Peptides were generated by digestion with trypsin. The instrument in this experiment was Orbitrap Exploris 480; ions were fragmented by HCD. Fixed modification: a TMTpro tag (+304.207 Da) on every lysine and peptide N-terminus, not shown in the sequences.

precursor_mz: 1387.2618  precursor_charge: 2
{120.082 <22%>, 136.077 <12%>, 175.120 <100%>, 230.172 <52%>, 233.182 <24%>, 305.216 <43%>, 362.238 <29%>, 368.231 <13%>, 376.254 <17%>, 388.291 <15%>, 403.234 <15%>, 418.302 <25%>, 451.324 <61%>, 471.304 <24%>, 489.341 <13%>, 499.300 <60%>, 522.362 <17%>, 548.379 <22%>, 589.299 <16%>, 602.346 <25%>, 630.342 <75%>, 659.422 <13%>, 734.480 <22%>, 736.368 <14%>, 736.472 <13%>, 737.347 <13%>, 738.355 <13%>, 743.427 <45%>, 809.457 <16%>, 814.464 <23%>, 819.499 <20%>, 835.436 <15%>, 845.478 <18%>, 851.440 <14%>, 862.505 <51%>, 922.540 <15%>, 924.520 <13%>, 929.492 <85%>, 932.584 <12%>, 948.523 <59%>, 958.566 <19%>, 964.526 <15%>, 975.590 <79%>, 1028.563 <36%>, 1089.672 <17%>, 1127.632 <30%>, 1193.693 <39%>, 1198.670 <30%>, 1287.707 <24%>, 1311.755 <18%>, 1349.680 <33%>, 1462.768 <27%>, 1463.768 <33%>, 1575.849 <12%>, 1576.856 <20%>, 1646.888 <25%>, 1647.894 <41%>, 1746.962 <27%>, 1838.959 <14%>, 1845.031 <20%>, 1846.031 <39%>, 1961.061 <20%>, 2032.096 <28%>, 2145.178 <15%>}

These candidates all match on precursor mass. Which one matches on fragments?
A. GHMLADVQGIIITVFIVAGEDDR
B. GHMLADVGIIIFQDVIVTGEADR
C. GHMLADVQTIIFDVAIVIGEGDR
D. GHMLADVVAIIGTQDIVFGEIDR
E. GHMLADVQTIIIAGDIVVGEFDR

Chosen: D (GHMLADVVAIIGTQDIVFGEIDR).

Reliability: very strong, 99%
Ions assigned:
- 175.120: y1
- 403.234: y3
- 589.299: y5
- 736.368: y6
- 835.436: y7
- 948.523: y8
- 1349.680: y12
- 1462.768: y13
- 1575.849: y14
- 1646.888: y15
- 1845.031: y17
- 362.238: b1
- 499.300: b2
- 630.342: b3
- 743.427: b4
- 814.464: b5
- 929.492: b6
- 1028.563: b7
- 1127.632: b8
- 1198.670: b9
- 1311.755: b10
- 471.304: a2
- 602.346: a3
- 120.082: imm. F
- 305.216: whole tag
- 1463.768: y13 isotope
- 1576.856: y14 isotope
- 1647.894: y15 isotope
- 1846.031: y17 isotope